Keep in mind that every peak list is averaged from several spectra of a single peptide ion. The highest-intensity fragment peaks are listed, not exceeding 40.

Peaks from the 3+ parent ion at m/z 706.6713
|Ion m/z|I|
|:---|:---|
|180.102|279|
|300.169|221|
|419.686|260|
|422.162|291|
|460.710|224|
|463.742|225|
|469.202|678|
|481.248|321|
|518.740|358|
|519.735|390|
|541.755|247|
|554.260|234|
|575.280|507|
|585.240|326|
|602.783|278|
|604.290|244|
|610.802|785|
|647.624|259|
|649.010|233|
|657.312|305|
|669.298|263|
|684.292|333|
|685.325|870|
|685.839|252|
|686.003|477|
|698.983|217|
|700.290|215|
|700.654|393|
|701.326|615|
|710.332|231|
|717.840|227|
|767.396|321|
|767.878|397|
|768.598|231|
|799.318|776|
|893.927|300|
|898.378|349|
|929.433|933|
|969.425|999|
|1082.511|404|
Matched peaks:
y3 +C(cam)DK: 422.162
y4 +Y: 585.240
y5 +V: 684.292
y6 +D: 799.318
y7 +V: 898.378
y8 +A: 969.425
y9 +L: 1082.511
y9^2: 541.755
y12^2 +HTV: 710.332
y15^2 +ETH: 893.927
y16^2 +A: 929.433
b8^2: 469.202
b9^2 +V: 518.740
b10^2 +L: 575.280
b11^2 +A: 610.802
b13^2 +VD: 717.840
b14^2 +V: 767.396
y12-18^2: 701.326
p-64^3: 685.325
p-18^3: 700.654
Interpretation: LM(ox)AETHHTVLAVDVYC(cam)DK (confident, 99%)
PTMs: oxidation on M2 and carbamidomethylation on C16; Formula: C91H144N24O30S2; Monoisotopic mass: 2116.9922 Da; Intensity explained: 64%; Residues the ladder does not order: L1-M2, E4-H6, H7-T8, C16-K18

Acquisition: Origin (species): Zea mays. Peptides were fragmented with CID.